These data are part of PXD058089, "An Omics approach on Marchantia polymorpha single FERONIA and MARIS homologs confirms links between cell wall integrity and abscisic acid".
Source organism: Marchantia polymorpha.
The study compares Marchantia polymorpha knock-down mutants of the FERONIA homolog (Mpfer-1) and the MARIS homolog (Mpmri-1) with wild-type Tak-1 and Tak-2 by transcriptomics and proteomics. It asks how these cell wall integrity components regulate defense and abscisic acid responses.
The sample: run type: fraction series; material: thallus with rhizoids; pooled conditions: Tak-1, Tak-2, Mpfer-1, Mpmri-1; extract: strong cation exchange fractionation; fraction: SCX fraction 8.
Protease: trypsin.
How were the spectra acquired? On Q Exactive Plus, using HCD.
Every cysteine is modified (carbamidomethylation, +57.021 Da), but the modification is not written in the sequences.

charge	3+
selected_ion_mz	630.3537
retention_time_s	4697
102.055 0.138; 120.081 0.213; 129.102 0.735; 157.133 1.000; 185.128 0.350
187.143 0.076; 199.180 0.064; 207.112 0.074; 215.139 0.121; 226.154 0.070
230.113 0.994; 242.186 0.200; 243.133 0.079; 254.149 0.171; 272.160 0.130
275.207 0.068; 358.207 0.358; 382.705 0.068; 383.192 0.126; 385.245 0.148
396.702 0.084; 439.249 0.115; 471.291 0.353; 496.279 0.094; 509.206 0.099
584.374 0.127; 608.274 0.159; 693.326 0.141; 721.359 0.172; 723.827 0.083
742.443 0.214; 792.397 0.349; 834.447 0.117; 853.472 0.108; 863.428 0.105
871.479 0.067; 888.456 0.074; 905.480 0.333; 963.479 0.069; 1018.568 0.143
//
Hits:
* ALNEQHVLLEGTLLKPN (confident, 99%)
Modifications: none
Molecular formula: C84H141N23O26
Backbone bonds with an ion: 10 of 16
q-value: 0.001
Residues the ladder does not order: A1-L2, N3-H6, G11-T12, P16-N17
Annotated peaks:
mz,ion
102.06,immonium E
157.13,a2
185.13,b2
187.14,int(TL-CO)
215.14,int(TL)
226.15,int(KP)
230.11,y2
242.19,int(LK)
243.13,int(LE)
254.15,int(GTL-H2O)
272.16,int(GTL)
358.21,y3
385.25,int(GTLL)
396.70,b7++
471.29,y4
509.21,int(NEQH)
584.37,y5
693.33,b6
742.44,y7
792.40,b7
853.47,y8-H2O
871.48,y8
888.46,b8-NH3
905.48,b8
1018.57,b9